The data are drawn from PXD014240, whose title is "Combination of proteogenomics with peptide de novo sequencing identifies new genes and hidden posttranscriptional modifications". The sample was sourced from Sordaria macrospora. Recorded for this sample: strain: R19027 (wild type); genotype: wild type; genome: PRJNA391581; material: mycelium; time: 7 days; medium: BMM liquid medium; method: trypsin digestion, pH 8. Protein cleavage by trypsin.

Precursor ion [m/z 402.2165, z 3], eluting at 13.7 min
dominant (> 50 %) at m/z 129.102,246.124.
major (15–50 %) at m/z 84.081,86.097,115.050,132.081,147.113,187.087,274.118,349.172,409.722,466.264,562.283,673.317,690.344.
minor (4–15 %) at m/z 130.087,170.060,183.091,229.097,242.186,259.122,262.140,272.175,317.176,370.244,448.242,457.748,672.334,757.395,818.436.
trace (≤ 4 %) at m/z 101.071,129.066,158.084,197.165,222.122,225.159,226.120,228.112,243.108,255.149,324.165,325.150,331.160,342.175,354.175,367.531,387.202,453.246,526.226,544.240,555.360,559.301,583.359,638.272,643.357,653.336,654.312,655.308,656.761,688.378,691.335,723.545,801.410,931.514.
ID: SWLKQNVSDK - 0.99
Elemental formula: C53H85N15O17; Precursor error: +2.4 ppm; Backbone bonds with an ion: 9 of 9; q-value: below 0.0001; Protein's organism: Sordaria macrospora; Residues whose order the peaks leave open: none
Annotated peaks: [(84.08, "Imm-K-NH3"), (86.10, "Imm-L/I"), (101.07, "Imm-Q"), (129.10, "y_1-H2O"), (130.09, "y_1-NH3"), (147.11, "y_1"), (242.19, "int(LK)"), (243.11, "int(QN)"), (246.12, "a_2"), (262.14, "y_2"), (274.12, "b_2"), (331.16, "y_3-H2O"), (342.18, "int(QNV)"), (349.17, "y_3"), (370.24, "int(LKQ)"), (387.20, "b_3"), (409.72, "y_7++"), (448.24, "y_4"), (457.75, "y_8-NH3++"), (466.26, "y_8++"), (559.30, "y_9++"), (562.28, "y_5"), (643.36, "b_5"), (672.33, "y_6-H2O"), (673.32, "y_6-NH3"), (690.34, "y_6"), (757.40, "b_6"), (801.41, "y_7-NH3"), (818.44, "y_7"), (931.51, "y_8")]